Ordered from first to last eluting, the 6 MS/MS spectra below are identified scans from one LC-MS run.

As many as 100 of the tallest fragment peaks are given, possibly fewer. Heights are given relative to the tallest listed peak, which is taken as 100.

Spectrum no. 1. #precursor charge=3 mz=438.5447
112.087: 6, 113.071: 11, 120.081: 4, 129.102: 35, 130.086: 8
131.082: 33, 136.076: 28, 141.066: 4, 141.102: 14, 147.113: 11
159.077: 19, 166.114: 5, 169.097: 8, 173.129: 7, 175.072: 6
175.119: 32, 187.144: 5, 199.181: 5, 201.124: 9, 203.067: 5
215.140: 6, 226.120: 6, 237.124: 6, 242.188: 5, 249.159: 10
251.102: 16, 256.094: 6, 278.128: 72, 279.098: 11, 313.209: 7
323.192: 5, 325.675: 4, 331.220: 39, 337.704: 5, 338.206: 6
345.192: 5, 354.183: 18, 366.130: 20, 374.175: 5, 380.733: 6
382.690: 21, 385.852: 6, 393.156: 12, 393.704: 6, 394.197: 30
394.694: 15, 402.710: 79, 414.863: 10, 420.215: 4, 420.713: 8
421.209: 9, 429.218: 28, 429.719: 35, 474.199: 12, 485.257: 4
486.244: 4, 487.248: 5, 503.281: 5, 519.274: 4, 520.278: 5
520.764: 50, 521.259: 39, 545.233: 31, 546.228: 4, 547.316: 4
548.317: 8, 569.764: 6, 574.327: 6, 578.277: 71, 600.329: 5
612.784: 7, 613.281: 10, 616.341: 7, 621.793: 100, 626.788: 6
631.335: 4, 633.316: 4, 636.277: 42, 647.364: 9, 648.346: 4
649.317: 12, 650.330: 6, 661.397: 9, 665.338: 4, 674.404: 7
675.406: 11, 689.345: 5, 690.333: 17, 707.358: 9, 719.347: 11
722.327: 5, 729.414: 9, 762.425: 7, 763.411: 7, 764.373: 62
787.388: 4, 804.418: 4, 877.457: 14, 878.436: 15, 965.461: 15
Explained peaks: y1 +R at 175.119, y2 +C at 278.128, y3 +D at 393.156, y5 +DK at 636.277, y6 +K at 764.373, y6++ at 382.690, y7 +I at 877.457, y8++ +Y at 520.764, y9++ +D at 578.277, y9+++ at 385.852, y10++ +S at 621.793, y10+++ at 414.863, b2 +AS at 159.077, y6-NH3++ at 374.175, y9-NH3++ at 569.764, y10-H2O++ at 612.784, y10-NH3++ at 613.281, b2-H2O at 141.066, b3-H2O at 256.094, a2 at 131.082, int SD-CO at 175.072, int SD at 203.067, int IK at 242.188, int DY-CO at 251.102, int DY at 279.098, int SDY at 366.130, int KDKD at 487.248, int DYIK at 520.278, imm(R-NH3) at 112.087, imm(Y) at 136.076
Best hit: ASDYIKDKDCR
Estimated probability: 0.90

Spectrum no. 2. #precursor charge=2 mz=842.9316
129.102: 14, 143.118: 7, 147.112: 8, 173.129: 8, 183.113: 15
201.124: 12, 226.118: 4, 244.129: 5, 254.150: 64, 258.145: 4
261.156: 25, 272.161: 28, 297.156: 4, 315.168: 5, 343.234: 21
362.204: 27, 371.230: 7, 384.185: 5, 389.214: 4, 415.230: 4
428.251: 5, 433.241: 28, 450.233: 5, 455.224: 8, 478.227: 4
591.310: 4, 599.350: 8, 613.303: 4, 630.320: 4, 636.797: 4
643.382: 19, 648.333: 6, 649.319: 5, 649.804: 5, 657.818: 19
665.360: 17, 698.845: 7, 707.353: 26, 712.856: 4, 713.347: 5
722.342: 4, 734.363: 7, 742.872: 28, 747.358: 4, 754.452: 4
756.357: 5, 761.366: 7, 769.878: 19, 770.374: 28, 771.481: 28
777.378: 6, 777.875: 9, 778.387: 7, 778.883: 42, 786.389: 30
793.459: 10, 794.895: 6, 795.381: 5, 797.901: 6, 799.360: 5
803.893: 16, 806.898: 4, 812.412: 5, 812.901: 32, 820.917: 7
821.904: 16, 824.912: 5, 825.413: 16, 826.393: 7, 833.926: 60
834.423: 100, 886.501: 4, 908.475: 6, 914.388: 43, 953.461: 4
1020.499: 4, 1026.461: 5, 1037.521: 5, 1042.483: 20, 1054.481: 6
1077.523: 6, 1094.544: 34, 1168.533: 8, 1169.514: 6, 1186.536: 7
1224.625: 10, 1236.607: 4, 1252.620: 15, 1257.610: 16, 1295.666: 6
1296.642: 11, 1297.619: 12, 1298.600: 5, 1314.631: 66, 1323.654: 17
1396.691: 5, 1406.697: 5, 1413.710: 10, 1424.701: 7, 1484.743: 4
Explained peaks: y1 +K at 147.112, y2 +N at 261.156, y3 +T at 362.204, y4 +A at 433.241, y6 +PI at 643.382, y8 +D[Cation:Na]K at 908.475, y9 +E at 1037.521, y10 +G at 1094.544, y11 +Y at 1257.610, y12 +G at 1314.631, y12++ at 657.818, y13 +V at 1413.710, y13++ at 707.353, y14 +A at 1484.743, y14++ at 742.872, y15++ +S at 786.389, b2 +LS at 201.124, b3 +A at 272.161, b4 +V at 371.230, b5 +G at 428.251, b6 +Y at 591.310, b7 +G at 648.333, b8 +E at 777.378, b9 +D[Cation:Na] at 914.388, b10 +K at 1042.483, b12 +PI at 1252.620, b13 +A at 1323.654, b14 +T at 1424.701, b14++ at 712.856, b15++ +N at 769.878, y1-H2O at 129.102, y2-NH3 at 244.129, y4-H2O at 415.230, y7-NH3 at 754.452, y9-NH3 at 1020.499, y10-NH3 at 1077.523, y13-NH3++ at 698.845, y14-NH3++ at 734.363, y15-NH3++ at 777.875, b2-H2O at 183.113, b3-H2O at 254.150, b7-H2O at 630.320, b14-H2O at 1406.697, b15-NH3++ at 761.366, a2 at 173.129, a4 at 343.234, a12 at 1224.625, a13 at 1295.666, parent-H2O++ at 833.926, parent-NH3++ at 834.423, int SAV at 258.145, int SAVG at 315.168, b15++ isotope at 770.374
Best hit: LSAVGYGEDKPIATNK + a sodium ion in place of a proton (+21.982 Da) (site open)
Estimated probability: 0.90

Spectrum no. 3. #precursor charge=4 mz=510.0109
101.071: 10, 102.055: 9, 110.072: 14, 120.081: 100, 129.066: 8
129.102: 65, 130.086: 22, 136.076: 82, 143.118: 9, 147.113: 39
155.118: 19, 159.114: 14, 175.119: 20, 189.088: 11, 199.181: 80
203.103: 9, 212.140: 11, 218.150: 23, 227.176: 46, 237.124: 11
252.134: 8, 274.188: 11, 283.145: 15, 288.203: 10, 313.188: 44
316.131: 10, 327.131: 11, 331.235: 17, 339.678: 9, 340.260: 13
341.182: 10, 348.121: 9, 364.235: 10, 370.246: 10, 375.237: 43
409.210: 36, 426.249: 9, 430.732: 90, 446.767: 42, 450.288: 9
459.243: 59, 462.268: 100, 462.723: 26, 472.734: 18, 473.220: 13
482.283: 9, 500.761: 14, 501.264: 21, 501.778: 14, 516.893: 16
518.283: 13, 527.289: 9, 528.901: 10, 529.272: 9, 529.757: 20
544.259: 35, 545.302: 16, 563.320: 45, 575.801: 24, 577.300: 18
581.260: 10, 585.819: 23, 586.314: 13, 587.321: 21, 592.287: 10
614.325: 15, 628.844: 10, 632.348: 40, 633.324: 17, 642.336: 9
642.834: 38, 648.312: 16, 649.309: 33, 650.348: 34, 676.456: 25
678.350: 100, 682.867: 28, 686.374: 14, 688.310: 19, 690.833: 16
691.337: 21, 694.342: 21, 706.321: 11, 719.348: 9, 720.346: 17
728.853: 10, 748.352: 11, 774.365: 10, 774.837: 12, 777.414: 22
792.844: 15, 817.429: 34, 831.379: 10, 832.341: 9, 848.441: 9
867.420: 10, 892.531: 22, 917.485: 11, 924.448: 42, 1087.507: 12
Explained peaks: y1 +R at 175.119, y2 +V at 274.188, y3 +T at 375.237, y4 +S at 462.268, y5 +T at 563.320, y6 +S at 650.348, y14++ at 792.844, y14+++ at 528.901, b2 +LL at 227.176, b3 +I at 340.260, b10++ at 585.819, b11++ +N at 642.834, b12++ +C at 694.342, y5-H2O at 545.302, y6-NH3 at 633.324, b10-NH3++ at 577.300, b13-H2O++ at 728.853, a2 at 199.181, int ILH at 364.235, imm(Q) at 101.071, imm(E) at 102.055, imm(H) at 110.072
Best hit: LLILHADHEQNCSTSTVR
Estimated probability: 0.90

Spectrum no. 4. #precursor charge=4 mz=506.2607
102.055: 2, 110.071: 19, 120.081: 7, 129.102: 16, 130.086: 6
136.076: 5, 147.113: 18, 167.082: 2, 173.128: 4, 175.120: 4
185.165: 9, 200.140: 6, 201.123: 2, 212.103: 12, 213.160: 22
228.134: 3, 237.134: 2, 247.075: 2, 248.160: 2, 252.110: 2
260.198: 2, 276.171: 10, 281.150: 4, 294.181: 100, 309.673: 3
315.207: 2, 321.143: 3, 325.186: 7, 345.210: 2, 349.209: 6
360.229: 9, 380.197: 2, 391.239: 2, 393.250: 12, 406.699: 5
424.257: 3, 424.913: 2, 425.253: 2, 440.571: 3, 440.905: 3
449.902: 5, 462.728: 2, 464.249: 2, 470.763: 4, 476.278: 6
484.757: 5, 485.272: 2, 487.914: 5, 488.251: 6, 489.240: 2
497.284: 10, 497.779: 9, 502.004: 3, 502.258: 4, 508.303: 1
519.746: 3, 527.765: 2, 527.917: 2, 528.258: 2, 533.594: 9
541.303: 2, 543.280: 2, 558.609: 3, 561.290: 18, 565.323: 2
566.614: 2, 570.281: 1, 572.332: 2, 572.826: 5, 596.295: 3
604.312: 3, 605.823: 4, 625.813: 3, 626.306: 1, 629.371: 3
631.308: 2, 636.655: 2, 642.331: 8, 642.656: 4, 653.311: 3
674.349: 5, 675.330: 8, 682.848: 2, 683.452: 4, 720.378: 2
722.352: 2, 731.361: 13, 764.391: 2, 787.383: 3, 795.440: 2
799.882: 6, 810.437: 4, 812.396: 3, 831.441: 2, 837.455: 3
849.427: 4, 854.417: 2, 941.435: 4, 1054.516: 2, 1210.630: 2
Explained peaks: y1 +K at 147.113, y2 +T at 248.160, y3 +T at 349.209, y5 +PD at 561.290, y5++ at 281.150, y6 +N at 675.330, y7 +H at 812.396, y7++ at 406.699, y8 +E at 941.435, y9 +L at 1054.516, y9++ at 527.765, y10++ +H at 596.295, y11++ +N at 653.311, y14++ +HGV at 799.882, y14+++ at 533.594, y15++ +V at 849.427, y15+++ at 566.614, y16+++ +I at 604.312, y17+++ +N at 642.331, b2 +PN at 212.103, b3 +I at 325.186, b4 +V at 424.257, b6++ +HG at 309.673, b8 +VN at 831.441, b9++ +H at 484.757, b10++ +L at 541.303, b11 +E at 1210.630, b11++ at 605.823, b12++ +H at 674.349, b12+++ at 449.902, b13++ +N at 731.361, b13+++ at 487.914, b15+++ +PD at 558.609, y1-H2O at 129.102, y1-NH3 at 130.086, y5-H2O at 543.280, parent-NH3++++ at 502.004, imm(E) at 102.055, imm(H) at 110.071, b13+++ isotope at 488.251, parent-NH3++++ isotope at 502.258
Best hit: PNIVHGVNHLEHNPDTTK
Estimated probability: 0.99
Precursor error: +2.9 ppm
Cleavage: one end was not made by the enzyme
Order taken from the database: H5-G6, P14-D15

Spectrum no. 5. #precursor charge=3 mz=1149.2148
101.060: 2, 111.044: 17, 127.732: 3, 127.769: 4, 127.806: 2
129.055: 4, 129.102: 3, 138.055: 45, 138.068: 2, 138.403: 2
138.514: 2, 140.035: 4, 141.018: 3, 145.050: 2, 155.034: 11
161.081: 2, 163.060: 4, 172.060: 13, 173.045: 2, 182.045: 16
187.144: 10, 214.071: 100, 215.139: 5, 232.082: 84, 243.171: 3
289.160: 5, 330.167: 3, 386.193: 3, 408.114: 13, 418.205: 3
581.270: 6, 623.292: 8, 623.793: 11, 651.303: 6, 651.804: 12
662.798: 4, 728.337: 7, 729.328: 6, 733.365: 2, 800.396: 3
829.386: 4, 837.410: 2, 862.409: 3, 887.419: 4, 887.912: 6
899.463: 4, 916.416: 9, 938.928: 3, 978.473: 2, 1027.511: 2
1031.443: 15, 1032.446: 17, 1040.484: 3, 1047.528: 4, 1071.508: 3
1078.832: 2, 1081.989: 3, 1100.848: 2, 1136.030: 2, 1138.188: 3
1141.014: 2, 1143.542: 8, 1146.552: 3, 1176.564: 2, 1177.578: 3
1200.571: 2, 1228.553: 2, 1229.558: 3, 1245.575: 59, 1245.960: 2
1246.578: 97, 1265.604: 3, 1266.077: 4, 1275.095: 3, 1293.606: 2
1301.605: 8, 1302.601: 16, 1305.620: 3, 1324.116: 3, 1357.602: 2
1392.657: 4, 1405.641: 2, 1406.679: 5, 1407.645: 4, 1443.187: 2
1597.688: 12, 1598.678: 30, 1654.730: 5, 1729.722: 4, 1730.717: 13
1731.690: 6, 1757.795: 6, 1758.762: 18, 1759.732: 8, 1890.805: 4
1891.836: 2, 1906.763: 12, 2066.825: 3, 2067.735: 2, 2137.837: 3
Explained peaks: y7 at 733.365, y8 +E at 862.409, y10 +GK at 1047.528, y11 +E at 1176.564, y12 +E at 1305.620, y16++ at 887.419, y17++ +C at 938.928, b7 at 800.396, b8 +V at 899.463, b9 +Q at 1027.511, b22++ at 1228.553, b25++ +KEA at 1392.657, y1-H2O at 129.102, parent-NH3+++ at 1143.542
Best hit: LVDAYTHVQEKGEVCPANWEEGKEAMQANAK
Estimated probability: 0.90

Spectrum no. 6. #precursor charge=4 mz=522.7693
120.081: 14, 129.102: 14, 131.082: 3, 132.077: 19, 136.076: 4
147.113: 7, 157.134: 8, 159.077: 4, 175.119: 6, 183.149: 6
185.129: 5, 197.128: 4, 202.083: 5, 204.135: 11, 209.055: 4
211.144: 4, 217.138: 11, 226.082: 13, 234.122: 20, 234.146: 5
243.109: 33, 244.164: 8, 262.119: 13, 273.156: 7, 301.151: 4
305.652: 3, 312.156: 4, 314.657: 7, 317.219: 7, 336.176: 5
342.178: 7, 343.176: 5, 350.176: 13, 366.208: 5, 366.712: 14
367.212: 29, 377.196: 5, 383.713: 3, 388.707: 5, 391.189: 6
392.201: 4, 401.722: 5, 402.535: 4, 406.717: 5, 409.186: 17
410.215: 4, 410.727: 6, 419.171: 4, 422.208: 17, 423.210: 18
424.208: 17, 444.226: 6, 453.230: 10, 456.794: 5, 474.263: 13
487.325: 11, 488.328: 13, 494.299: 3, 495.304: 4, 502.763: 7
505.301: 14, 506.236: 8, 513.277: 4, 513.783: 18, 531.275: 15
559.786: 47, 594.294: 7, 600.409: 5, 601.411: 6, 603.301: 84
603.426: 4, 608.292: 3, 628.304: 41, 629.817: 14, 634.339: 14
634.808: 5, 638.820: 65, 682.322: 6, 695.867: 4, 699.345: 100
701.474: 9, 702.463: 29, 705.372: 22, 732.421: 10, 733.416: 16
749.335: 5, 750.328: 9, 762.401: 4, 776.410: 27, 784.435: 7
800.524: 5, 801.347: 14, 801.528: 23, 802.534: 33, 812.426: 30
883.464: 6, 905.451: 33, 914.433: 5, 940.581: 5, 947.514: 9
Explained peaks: y1 +R at 175.119, y3 +VC at 377.196, y4 +E at 506.236, y5 +K at 634.339, y6 +A at 705.372, y7 +A at 776.410, y7++ at 388.707, y8 +E at 905.451, y8++ at 453.230, y9++ +V at 502.763, y10++ +G at 531.275, y11++ +G at 559.786, y12++ +S at 603.301, y12+++ at 402.535, y13++ +A at 638.820, b4 at 513.277, b5 +D at 628.304, b5++ at 314.657, b6 +A at 699.345, b6++ at 350.176, b7 +L at 812.426, b7++ at 406.717, b8 +A at 883.464, y8-H2O++ at 444.226, y12-H2O++ at 594.294, y13-H2O++ at 629.817, b3-NH3 at 367.212, b5-H2O++ at 305.652, b6-NH3 at 682.322, a7 at 784.435, int AS-CO at 131.082, int AL-CO at 157.134, int AS at 159.077, int AL at 185.129, int SGG at 202.083, int SGGV at 301.151
Best hit: QRVEDALASGGVEAAKEVCR
Estimated probability: 0.90

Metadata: The study covers Cellulophaga lytica and Pseudosulfitobacter pseudonitzschiae. Sample details: material: cells from agar colonies; medium: RMAR agar (1.2% agar). The proteins were cleaved with trypsin. Fragmentation by HCD; spectra measured on Orbitrap Exploris 480.